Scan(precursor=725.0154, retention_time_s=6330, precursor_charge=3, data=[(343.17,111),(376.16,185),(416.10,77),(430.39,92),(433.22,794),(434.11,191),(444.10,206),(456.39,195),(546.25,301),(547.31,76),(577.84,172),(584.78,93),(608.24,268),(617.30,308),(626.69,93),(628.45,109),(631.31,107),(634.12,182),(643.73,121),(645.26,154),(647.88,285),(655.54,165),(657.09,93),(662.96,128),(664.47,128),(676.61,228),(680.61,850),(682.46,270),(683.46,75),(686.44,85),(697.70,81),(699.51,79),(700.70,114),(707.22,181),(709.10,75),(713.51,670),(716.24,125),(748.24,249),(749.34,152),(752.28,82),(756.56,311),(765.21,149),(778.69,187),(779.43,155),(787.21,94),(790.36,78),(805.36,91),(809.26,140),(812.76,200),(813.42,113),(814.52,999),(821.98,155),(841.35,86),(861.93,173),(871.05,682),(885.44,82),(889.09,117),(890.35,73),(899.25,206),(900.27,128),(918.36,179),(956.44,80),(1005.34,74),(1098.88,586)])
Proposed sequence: [TMT6plex]-SSLNSS[Phospho]PWSGLMALGNSR, probability 0.65 or [TMT6plex]-SSLNS[Phospho]SPWSGLMALGNSR, probability 0.25
Same sequence; the site is what is uncertain.
Protein: Dolichyl-diphosphooligosaccharide--protein glycosyltransferase subunit STT3B (STT3B, Q8TCJ2); Location: 13-30; Observed mass: 2172.024 Da
Peaks accounted for (first sequence):
376.16,y3
433.22,y4
546.25,y5
617.30,y6
748.24,y7
918.36,y9
1005.34,y10
645.26,y12^2+
631.31,b4
628.45,b9^2+
713.51,b11^2+
814.52,b13^2+
871.05,b14^2+
956.44,b16^2+
416.10,y4-17
647.88,b10-18^2+
664.47,b11-98^2+
805.36,b13-18^2+
821.98,b14-98^2+
861.93,b14-18^2+
890.35,b15-18^2+
885.44,b6 or y16^2+
434.11,y4 M+1
547.31,y5 M+1
749.34,y7 M+1

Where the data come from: Sample source (organism): Homo sapiens. Conditions of this sample: strain: HEK293T; material: cells; extract: phosphopeptide enrichment (Fe-NTA); fraction: 1. Protein cleavage by trypsin. Peptides were fragmented with CID and the spectra were recorded on Orbitrap Fusion Lumos. Fragment m/z values are accurate only to about 0.5.